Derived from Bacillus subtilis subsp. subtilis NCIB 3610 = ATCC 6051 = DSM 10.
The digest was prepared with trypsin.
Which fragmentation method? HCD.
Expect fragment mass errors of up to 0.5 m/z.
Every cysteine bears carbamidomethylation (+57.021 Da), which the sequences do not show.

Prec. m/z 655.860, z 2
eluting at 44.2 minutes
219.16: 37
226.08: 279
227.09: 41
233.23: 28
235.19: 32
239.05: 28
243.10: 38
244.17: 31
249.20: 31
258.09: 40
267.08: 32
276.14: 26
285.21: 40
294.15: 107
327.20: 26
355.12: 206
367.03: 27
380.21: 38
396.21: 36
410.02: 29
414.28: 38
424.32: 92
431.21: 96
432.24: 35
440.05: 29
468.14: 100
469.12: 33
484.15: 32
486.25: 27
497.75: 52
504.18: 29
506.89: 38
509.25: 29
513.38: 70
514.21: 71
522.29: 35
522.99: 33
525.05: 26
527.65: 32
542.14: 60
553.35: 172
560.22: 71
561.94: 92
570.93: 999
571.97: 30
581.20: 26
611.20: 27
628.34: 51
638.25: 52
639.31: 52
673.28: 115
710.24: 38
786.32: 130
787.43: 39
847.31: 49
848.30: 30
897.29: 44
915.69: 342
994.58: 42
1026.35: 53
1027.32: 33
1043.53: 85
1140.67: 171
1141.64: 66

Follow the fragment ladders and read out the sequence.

The precursor m/z of 655.860 at charge 2+ translates to a neutral mass of 1309.705 Da.

y series, read from the C-terminus, beginning at water plus a proton (19.018):
y2 294.15: +275.13 = a mass that would fit C(+57.02) + D, or F + K/Q, or K/Q + M(+15.99)
y3 431.21: +137.06 = H
y4 560.22: +129.01 = E
y5 673.28: +113.06 = L/I
y6 786.32: +113.04 = L/I
y7 915.69: +129.37 = E
y8 1043.53: +127.84 = K/Q
y9 1140.67: +97.14 = P
Subtracting the last y ion from MH+: 170.04 = a mass that would fit A + V, or G + L/I

b ions read from the N-terminal end; the starting point is a proton (1.007):
b 396.21: +395.20 = an unresolved gap
b 638.25: +242.04 = a mass that would fit E + L/I, or K/Q + N

The steps fix [170.04]P(K/Q)ELLEH[275.13], where a mass stands for residues that they leave open. L stands for leucine or isoleucine, which have the same mass.

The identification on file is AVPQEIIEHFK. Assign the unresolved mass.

170.04 Da is AV, whose residues add up to 170.106.
275.13 Da is FK, whose residues add up to 275.163.
Peptide mass: 1309.703 Da (calculated).

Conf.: near certain, 99%
Peak annotations: 276.14 is y2-H2O, 294.15 is y2, 396.21 is b4, 414.28 is y3-NH3, 431.21 is y3, 432.24 is y3 isotope, 542.14 is y4-H2O, 560.22 is y4, 561.94 is y9-H2O++, 570.93 is y9++, 638.25 is b6, 673.28 is y5, 786.32 is y6, 787.43 is y6 isotope, 915.69 is y7, 1043.53 is y8, 1140.67 is y9, 1141.64 is y9 isotope